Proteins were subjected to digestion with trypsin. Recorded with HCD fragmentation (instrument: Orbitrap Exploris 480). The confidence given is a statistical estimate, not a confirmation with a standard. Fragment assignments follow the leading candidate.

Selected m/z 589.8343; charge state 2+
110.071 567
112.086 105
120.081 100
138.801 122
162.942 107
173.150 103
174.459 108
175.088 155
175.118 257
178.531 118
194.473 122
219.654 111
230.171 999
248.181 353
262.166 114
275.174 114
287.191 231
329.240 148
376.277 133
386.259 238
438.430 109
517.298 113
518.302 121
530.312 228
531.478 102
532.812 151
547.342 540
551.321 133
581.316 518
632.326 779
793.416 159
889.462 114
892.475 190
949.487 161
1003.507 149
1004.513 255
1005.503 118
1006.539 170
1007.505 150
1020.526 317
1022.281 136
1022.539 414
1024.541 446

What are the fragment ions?
- whole tag, 230.17
- b1, 287.19
- b2, 386.26
- b3, 517.30
- y3-NH3, 530.31
- y3, 547.34
- precursor-NH3++, 581.32
- b4, 632.33
- y6, 892.48

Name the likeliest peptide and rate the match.
[+229.1629]-GVMN[+0.9840]GK[+229.1629]N
Estimated confidence: highly likely, 95%

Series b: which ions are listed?
b1, b2, b3 and b4.

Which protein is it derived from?
Complement C1r subcomponent-like protein (C1RL, Q9NZP8), residues 481 to 487.

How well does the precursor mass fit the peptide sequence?
The error is +0.8 ppm, given a calculated m/z of 589.8338.